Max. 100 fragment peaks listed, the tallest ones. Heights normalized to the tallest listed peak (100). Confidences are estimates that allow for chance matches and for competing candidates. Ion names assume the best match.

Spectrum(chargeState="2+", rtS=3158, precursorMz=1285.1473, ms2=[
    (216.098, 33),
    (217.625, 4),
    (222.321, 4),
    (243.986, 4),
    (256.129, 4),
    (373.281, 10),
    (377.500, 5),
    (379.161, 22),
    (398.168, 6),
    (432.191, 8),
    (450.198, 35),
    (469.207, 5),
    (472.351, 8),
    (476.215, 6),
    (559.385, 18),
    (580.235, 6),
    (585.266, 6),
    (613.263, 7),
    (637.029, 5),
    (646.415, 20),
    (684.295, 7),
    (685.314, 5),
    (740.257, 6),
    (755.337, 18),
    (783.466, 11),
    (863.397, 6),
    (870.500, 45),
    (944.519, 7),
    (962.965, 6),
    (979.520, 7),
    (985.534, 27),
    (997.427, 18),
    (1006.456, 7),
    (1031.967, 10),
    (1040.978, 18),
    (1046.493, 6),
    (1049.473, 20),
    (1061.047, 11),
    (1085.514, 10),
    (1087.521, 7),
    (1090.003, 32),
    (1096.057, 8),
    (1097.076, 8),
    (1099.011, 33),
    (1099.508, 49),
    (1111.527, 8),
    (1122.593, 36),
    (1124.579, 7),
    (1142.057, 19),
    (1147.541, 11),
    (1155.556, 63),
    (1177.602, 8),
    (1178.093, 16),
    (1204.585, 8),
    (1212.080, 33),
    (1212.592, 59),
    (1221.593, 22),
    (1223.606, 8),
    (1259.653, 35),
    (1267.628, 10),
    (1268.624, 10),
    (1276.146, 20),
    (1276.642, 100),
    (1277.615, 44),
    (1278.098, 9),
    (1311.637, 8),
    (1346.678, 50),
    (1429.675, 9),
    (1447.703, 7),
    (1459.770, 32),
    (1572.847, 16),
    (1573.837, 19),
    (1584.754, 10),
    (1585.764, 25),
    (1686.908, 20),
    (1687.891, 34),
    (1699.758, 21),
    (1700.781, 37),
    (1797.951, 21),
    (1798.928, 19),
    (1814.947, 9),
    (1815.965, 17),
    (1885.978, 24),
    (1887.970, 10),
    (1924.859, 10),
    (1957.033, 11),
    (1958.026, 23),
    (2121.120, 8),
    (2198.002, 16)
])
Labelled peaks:
373.281,y3 +ILK
472.351,y4 +V
559.385,y5 +S
646.415,y6 +S
783.466,y7 +H
870.500,y8 +S
985.534,y9 +D
1122.593,y10 +H
1259.653,y11 +H
1346.678,y12 +S
1459.770,y13 +L
1572.847,y14 +L
1686.908,y15 +N
1814.947,y16 +Q
1885.978,y17 +A
1957.033,y18 +A
1096.057,y20^2+ +AY
1177.602,y21^2+ +Y
216.098,b2 +SQ
379.161,b3 +Y
450.198,b4 +A
613.263,b5 +Y
684.295,b6 +A
755.337,b7 +A
997.427,b9 +QN
1223.606,b11 +LL
1447.703,b13 +SH
1584.754,b14 +H
1699.758,b15 +D
1049.473,b19^2+
1099.011,b20^2+ +V
1155.556,b21^2+ +I
1212.080,b22^2+ +L
1797.951,y16-17
432.191,b4-18
1429.675,b13-18
1090.003,b20-18^2+
585.266,a5
1276.146,precursor-18^2+
1276.642,precursor-17^2+
398.168,internal YAY
469.207,internal YAYA
1099.508,b20^2+ isotope
1212.592,b22^2+ isotope
1573.837,y14 isotope
1815.965,y16 isotope
1958.026,y18 isotope
First choice: SQYAYAAQNLLSHHDSHSSVILK
Estimated confidence: almost certain
Modified residues: none | Backbone bonds with an ion: 21 of 22

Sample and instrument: organism=Homo sapiens. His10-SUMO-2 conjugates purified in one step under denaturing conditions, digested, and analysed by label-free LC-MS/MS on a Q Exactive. Sample details: strain: U2OS; treatment: hydroxyurea; time: 24 h; extract: His10-SUMO-2 conjugate purification (denaturing). The proteins underwent trypsin digestion. MS/MS fragmentation: HCD.